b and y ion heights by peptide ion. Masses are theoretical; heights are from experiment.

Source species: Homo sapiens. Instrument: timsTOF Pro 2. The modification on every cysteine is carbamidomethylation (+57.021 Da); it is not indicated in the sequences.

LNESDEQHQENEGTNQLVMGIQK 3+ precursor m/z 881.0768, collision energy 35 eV
445.277 ... 61% = y4
576.317 ... 59% = y5
675.386 ... 41% = y6
755.806 ... 55% = b13^2
788.470 ... 26% = y7
863.351 ... 86% = b15^2
916.528 ... 47% = y8
927.380 ... 70% = b16^2
977.476 ... 100% = y17^2
1030.571 ... 59% = y9

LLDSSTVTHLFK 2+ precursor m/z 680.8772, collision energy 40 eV
227.175 ... 15% = b2
294.181 ... 32% = y2
342.202 ... 25% = b3
407.265 ... 36% = y3
429.234 ... 16% = b4
516.266 ... 12% = b5
544.324 ... 90% = y4
617.314 ... 10% = b6
645.372 ... 97% = y5
716.383 ... 11% = b7
744.440 ... 100% = y6
817.430 ... 10% = b8
845.488 ... 55% = y7
932.520 ... 69% = y8
954.489 ... 16% = b9
1019.552 ... 71% = y9
1067.573 ... 7% = b10
1134.579 ... 100% = y10
1214.642 ... 5% = b11
1247.663 ... 24% = y11

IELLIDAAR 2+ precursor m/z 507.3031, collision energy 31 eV
317.193 ... 73% = y3
356.218 ... 79% = b3
432.220 ... 72% = y4
545.304 ... 75% = y5
658.388 ... 100% = y6
771.472 ... 69% = y7
900.515 ... 61% = y8

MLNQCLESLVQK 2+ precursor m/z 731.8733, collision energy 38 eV
245.132 ... 83% = b2
359.175 ... 54% = b3
374.240 ... 41% = y3
487.233 ... 59% = b4
487.324 ... 5% = y4
574.356 ... 48% = y5
647.264 ... 55% = b5
703.398 ... 100% = y6
816.483 ... 38% = y7
889.391 ... 34% = b7
976.513 ... 53% = y8
1089.507 ... 54% = b9
1104.572 ... 11% = y9
1218.615 ... 68% = y10